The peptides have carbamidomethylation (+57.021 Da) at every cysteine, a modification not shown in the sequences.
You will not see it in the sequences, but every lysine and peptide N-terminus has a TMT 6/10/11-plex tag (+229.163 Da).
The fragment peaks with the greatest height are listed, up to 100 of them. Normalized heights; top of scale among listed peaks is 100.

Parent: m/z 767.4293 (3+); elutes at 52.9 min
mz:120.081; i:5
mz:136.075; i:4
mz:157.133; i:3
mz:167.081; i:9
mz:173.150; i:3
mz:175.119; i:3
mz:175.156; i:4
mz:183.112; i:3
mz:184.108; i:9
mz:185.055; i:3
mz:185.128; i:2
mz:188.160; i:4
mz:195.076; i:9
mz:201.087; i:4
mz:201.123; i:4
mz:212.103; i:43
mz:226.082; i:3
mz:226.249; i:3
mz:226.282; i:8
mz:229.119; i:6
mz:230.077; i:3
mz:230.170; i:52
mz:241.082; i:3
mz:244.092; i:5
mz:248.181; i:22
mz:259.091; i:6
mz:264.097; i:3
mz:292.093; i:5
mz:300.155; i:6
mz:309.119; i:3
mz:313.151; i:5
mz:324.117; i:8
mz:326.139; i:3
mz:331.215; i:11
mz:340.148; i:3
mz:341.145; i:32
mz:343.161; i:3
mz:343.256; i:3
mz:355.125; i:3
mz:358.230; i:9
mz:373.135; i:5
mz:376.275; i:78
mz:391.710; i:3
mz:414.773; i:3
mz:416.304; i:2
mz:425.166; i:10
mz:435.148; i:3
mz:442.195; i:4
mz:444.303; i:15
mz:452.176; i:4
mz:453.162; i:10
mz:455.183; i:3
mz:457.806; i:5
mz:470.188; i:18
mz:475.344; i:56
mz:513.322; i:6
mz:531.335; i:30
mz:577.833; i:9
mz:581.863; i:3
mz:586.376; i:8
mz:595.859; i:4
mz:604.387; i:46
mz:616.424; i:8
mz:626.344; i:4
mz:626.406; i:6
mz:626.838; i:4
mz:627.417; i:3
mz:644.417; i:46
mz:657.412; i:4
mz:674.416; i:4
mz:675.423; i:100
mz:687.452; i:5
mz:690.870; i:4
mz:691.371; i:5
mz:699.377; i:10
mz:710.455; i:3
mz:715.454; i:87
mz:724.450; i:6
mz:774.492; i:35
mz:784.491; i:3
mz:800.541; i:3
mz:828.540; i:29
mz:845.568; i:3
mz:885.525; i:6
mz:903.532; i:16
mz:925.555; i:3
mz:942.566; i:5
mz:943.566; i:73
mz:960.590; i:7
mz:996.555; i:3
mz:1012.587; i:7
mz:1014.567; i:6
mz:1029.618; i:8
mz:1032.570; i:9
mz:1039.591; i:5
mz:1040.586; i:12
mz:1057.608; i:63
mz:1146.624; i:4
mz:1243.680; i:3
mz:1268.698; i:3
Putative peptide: TLSLALDNPNEEVAEVK (99%)
Mods: only the fixed ones
Formula: C95[13C]8H172N22[15N]2O34
Theoretical neutral mass: 2299.2677 Da
Intensity explained: 80%
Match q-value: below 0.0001
Measured neutral mass: 2299.266 Da
Stretches of unproven order: none
Identified fragments:
675.423	y4
715.454	b5
376.275	y1
943.566	b7
1057.608	b8
475.344	y2
230.170	whole tag
644.417	b4
604.387	y3
212.103	internal NP
774.492	y5
341.145	internal PNE
531.335	b3
828.540	b6
470.188	internal PNEE
903.532	y6
444.303	b2
1040.586	b8-NH3
331.215	b1
184.108	internal NP-CO
1032.570	y7
586.376	y3-H2O
1029.618	a8
616.424	a4
1014.567	y7-H2O
513.322	b3-H2O
300.155	internal ALD
259.091	internal EE
626.406	b4-H2O
229.119	internal LD
885.525	y6-H2O
244.092	internal NE
1039.591	b8-H2O
373.135	internal NEE
201.087	internal AE
201.123	internal LS
1146.624	y8
657.412	y4-H2O
1243.680	y9
241.082	internal EE-H2O
230.077	internal DN
157.133	internal LA-CO
343.161	internal LDN
355.125	internal NEE-H2O
183.112	internal LS-H2O
800.541	a6
226.082	internal NE-H2O
925.555	b7-H2O
1268.698	b10
185.128	internal LA
416.304	a2

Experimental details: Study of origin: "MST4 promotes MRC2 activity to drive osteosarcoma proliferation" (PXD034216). The sample derives from Homo sapiens. The sample: strain: SaOS-2; material: osteosarcoma cells; tmt mix: MST4 overexpression and empty vector control, three replicates each. The digest was prepared with trypsin. Instrument used: Orbitrap Fusion. Fragmentation used: HCD.